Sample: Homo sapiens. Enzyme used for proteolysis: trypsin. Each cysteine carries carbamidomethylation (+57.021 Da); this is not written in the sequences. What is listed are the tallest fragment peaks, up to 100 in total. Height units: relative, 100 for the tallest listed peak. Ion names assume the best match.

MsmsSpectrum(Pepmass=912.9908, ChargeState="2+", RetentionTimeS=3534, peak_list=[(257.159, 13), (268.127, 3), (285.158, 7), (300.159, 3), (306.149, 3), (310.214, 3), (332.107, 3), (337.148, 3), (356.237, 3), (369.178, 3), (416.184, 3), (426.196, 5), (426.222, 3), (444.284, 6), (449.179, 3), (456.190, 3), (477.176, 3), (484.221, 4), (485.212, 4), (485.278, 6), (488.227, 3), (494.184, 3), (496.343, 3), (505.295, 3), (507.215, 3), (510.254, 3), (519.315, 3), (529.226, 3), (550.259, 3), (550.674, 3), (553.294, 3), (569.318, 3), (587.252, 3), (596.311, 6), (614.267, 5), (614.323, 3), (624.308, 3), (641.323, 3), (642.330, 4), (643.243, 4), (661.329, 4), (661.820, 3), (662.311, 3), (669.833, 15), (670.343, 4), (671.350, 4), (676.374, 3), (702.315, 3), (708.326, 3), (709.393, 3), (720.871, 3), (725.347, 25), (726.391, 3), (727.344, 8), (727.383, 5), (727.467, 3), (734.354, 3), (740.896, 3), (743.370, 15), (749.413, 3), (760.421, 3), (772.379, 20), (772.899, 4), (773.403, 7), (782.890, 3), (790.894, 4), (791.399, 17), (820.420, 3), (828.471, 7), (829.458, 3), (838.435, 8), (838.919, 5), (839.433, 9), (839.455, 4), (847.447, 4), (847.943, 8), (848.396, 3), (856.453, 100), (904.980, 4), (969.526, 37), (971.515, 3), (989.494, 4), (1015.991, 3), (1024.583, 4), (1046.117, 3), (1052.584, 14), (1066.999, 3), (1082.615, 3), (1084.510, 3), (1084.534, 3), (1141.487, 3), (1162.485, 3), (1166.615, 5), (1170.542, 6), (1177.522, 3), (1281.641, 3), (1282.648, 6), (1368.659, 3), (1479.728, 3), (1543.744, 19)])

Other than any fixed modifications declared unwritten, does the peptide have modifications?
No modification to report.

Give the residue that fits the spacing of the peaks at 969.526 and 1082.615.
Gap 113.089: leucine or isoleucine (L/I), residue mass 113.084.

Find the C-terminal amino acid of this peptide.
L/I, leucine or isoleucine.

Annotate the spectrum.
310.214 (internal IPV), 426.196 (internal PVND), 485.278 (b4), 596.311 (b5-18), 614.323 (b5), 641.323 (b11^2), 661.329 (b12-17^2), 669.833 (b12^2), 725.347 (b6-18), 726.391 (b13^2), 743.370 (b6), 773.403 (y7), 790.894 (b14^2), 838.435 (b7-18), 838.919 (b15-17^2), 839.433 (b7-17), 847.447 (b15^2), 847.943 (b15^2 isotope), 856.453 (b7), 969.526 (y9), 1024.583 (a9), 1052.584 (b9), 1082.615 (y10), 1166.615 (b10), 1281.641 (b11)

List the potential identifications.
TLNREEIPVNDGIELL (secure, 99%)